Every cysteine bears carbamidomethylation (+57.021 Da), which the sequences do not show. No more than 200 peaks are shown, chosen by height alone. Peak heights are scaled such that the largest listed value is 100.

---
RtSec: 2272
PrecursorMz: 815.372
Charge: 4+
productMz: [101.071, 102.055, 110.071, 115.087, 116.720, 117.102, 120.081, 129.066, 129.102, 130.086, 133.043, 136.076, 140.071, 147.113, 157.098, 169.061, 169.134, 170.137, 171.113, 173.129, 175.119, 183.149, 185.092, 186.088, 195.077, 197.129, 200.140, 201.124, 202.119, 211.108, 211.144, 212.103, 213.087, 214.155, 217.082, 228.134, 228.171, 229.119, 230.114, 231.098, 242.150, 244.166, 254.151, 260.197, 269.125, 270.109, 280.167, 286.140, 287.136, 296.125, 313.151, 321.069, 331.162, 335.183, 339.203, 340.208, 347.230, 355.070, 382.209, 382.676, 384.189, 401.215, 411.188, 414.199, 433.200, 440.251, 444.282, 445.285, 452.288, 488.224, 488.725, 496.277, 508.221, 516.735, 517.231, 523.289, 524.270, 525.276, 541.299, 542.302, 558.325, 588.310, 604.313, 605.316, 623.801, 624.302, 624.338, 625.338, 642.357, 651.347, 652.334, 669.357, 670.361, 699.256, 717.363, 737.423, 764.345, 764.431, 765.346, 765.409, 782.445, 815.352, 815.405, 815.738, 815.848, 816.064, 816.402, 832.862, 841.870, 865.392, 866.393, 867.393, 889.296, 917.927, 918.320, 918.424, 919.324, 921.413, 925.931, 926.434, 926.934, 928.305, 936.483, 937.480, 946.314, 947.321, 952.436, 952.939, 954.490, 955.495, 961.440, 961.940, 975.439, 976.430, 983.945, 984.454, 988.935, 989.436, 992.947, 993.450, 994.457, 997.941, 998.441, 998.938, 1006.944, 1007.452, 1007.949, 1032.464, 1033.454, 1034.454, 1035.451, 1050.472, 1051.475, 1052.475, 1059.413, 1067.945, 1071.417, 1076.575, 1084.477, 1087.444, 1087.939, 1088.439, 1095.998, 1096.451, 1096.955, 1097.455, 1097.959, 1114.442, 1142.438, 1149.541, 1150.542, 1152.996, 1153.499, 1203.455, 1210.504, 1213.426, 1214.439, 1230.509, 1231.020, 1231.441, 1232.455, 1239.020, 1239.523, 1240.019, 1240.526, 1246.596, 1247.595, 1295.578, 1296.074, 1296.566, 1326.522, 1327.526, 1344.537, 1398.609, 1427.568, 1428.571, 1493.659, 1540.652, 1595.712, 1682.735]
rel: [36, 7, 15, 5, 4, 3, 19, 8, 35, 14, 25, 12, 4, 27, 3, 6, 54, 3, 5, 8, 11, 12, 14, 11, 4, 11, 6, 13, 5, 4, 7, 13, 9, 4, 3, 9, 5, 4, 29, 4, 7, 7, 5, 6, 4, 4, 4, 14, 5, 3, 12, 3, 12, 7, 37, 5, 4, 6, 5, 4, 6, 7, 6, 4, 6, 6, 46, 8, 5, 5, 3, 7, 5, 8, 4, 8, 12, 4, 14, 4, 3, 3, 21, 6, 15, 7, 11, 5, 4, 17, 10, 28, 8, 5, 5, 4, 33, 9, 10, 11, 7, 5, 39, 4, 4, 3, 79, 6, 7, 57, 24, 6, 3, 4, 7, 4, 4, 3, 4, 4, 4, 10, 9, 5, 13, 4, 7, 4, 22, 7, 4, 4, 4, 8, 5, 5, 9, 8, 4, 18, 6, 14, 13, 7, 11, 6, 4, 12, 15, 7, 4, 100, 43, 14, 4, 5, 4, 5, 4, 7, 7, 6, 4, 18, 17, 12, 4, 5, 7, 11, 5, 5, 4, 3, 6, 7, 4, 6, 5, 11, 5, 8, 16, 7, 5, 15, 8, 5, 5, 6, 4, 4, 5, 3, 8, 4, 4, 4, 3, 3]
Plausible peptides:
1) QTTPLQIGDIGCDQHTSCPVGQTCCPSLK (99%)
Modified residues: only the fixed ones; Chemical formula: C132H216N40O48S4; Calculated mass: 3257.4574 Da; Bonds covered: 21 of 28; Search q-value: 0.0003; Protein's organism: Mus musculus; Observed mass: 3257.459 Da; Residues whose order the peaks leave open: Q1-T2, P4-L5, C12-T16, S17-C18
Annotated peaks: y9 (1050.472), y7 (865.392), int(PV-CO) (169.134), y4 (444.282), y9 M+1 (1051.475), int(PLQ) (339.203), a1 (101.071), y1-H2O (129.102), y6 (764.345), b2 (230.114), b6 (669.357), y1 (147.113), immonium C(cam) (133.043), y7 M+1 (866.393), b9 (954.490), y5 (604.313), y19 2+ (1096.451), y8 (993.450), b6-H2O (651.347), y19 2+ M+1 (1096.955), y22 2+ M+1 (1239.523), y11 2+ (623.801), y9-NH3 (1033.454), immonium H (110.071), y11 (1246.596), b5 (541.299), int(PS) (185.092), y9 M+2 (1052.475), int(IGD) (286.140), b18-H2O 2+ (997.941), y1-NH3 (130.086), b18-H2O 2+ M+1 (998.441), int(SL) (201.124), b2-H2O (212.103), b3-H2O (313.151), y9-H2O (1032.464), b5-NH3 (524.270), y19 2+ M+2 (1097.455), int(PL-CO) (183.149), b3 (331.162), b7-NH3 (765.409), int(GQ) (186.088), int(PLQIGD) (624.338), int(PV) (197.129), b18 2+ (1006.944), y10 (1149.541), b6-NH3 (652.334), y6 M+1 (765.346), b2-NH3 (213.087), b7-H2O (764.431), b9-H2O (936.483), y9-H2O 2+ (516.735), y11 M+1 (1247.595), y22 2+ (1239.020), y4 M+1 (445.285), b5-H2O (523.289), y8-NH3 (976.430), b6 M+1 (670.361), int(SL-CO) (173.129), b18-H2O 2+ M+2 (998.938), y22 2+ M+2 (1240.019), y9-NH3 M+1 (1034.454), int(LQ) (242.150), b9 M+1 (955.495), y11 2+ M+1 (624.302), b7 (782.445), y19-H2O 2+ (1087.444), int(PL) (211.144), y19-H2O 2+ M+1 (1087.939), b18 2+ M+1 (1007.452), y7 2+ (433.200), y5 M+1 (605.316), y22-NH3 2+ (1230.509), y19-H2O 2+ M+2 (1088.439), y8 M+1 (994.457), b4-NH3 (411.188), y21 2+ (1210.504), int(TPLQ) (440.251), y7 M+2 (867.393), y2 (260.197), y22 2+ M+3 (1240.526), y8-H2O 2+ (488.224), int(PVGQ) (382.209), int(PLQ) M+1 (340.208), int(PVG) (254.151), y20 2+ (1152.996), int(GQT) (287.136), y22-NH3 2+ M+1 (1231.020), int(PLQIGD) M+1 (625.338), int(IG) (171.113), a2 (202.119), int(PLQI) (452.288), y10 M+1 (1150.542), b9-H2O M+1 (937.480), y18 2+ (1067.945), y3 (347.230), b18 2+ M+2 (1007.949), y20 2+ M+1 (1153.499), b17-H2O 2+ (917.927), y8-H2O (975.439), y6 2+ (382.676), b5 M+1 (542.302), b17-H2O 2+ M+1 (918.424), int(QIGD) (414.199), b20-H2O 2+ (1095.998), y19 2+ M+3 (1097.959), y13 (1493.659), int(GQT-H2O) (269.125), y9-NH3 M+2 (1035.451), int(LQ-CO) (214.155), int(DI) (229.119), b5-NH3 M+1 (525.276), y8-H2O 2+ M+1 (488.725), int(CC) (321.069), int(VG) (157.098), int(PV-CO) M+1 (170.137), y16-H2O 2+ (921.413)

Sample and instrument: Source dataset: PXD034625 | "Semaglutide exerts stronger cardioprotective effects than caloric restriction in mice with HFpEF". The sample material stems from Mus musculus. The sample: material: blood plasma. Proteins were digested with trypsin. The data were collected using HCD fragmentation.